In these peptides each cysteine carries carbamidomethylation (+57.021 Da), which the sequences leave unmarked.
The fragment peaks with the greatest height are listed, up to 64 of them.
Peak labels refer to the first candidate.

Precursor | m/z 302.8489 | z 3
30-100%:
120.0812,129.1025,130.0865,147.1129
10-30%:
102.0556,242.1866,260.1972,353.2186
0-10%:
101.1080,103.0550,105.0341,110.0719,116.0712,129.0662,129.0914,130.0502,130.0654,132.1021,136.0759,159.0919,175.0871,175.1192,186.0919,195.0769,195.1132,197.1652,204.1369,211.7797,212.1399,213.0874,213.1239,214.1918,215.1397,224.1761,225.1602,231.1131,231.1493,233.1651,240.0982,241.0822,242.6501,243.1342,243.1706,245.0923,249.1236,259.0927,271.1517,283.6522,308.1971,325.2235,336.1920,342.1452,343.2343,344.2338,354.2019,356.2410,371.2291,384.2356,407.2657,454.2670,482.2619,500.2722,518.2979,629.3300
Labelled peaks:
147.1129: y1 +K
260.1972: y2 +L
407.2657: y3 +F
204.1369: y3 2+
242.1866: b2 +KL
371.2291: b3 +E
500.2722: b4 +E
129.1025: y1-H2O
130.0865: y1-NH3
243.1706: y2-NH3
518.2979: y4-H2O
224.1761: b2-H2O
225.1602: b2-NH3
353.2186: b3-H2O
354.2019: b3-NH3
482.2619: b4-H2O
629.3300: b5-H2O
101.1080: a1
214.1918: a2
343.2343: a3
215.1397: int LE-CO
241.0822: int EE-H2O
243.1342: int LE
259.0927: int EE
102.0556: immonium E
120.0812: immonium F
Proposed sequence: KLEEFLK (prob. 99%)
Chemical formula: C43H71N9O12
Theoretical neutral mass: 905.5222 Da
Mass error: +2.9 ppm
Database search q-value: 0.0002
Protein match: Receptor expression-enhancing protein (A0A1I8HXC2)
Position in protein: 6-12
Protein's organism: Macrostomum lignano
Observed mass: 905.525 Da
Order not fixed by the main ion series: K1-L2

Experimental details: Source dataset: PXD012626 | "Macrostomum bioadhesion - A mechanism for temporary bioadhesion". The sample under study is from Macrostomum lignano. The study identifies the proteins behind temporary adhesion in the flatworm Macrostomum lignano. Adhesive footprints from intact and tail-amputated worms, deglycosylated tail tissue, and lectin PNA pull-downs with blocked-lectin controls were analysed by LC-MS/MS after digestion with different proteases. Experimental condition: strain: DV1; material: tail tissue; extract: deglycosylated. Protein digestion was performed with Lys-N. Acquisition details: instrument Q Exactive, fragmentation HCD.